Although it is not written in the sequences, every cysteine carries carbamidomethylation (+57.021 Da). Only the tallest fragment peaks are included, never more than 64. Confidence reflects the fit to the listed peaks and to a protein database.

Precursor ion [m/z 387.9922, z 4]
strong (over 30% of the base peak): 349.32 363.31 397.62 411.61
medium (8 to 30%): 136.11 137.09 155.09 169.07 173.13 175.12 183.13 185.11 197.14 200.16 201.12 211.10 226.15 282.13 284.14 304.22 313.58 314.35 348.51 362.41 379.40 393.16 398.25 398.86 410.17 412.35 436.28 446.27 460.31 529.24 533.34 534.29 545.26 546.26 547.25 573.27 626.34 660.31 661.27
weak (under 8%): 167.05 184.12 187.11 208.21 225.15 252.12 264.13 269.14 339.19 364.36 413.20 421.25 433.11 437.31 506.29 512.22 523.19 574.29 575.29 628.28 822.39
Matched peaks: y1 155.09; y2 226.15; y3 339.19; y4 436.28; y5 533.34; b2 264.13; b3 393.16; b3^2 197.14; b4 529.24; b5 626.34; b6^2 363.31; b7 822.39; b7^2 411.61; b8^2 460.31; y1-H2O 137.09; y2-H2O 208.21; b4-NH3 512.22; y4 isotope 437.31
Putative IDs:
- R(+10)PEK(+8)PVPPPPPIAK(+8), probability 99%
Mods: a heavy SILAC label on R1, a heavy SILAC label on K4 and a heavy SILAC label on K14; Formula: C54[13C]18H119N11[15N]8O17; Protein: CD2-associated protein (CD2AP, Q9Y5K6); Location: 412-425; Organism: Homo sapiens; Stretches of unproven order: R1-P2

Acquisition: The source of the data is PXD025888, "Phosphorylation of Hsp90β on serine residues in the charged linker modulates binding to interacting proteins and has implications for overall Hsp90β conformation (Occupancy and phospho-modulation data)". Source organism: Homo sapiens. Instrument used: Orbitrap Fusion. MS2 resolution: low (0.5 m/z tolerance).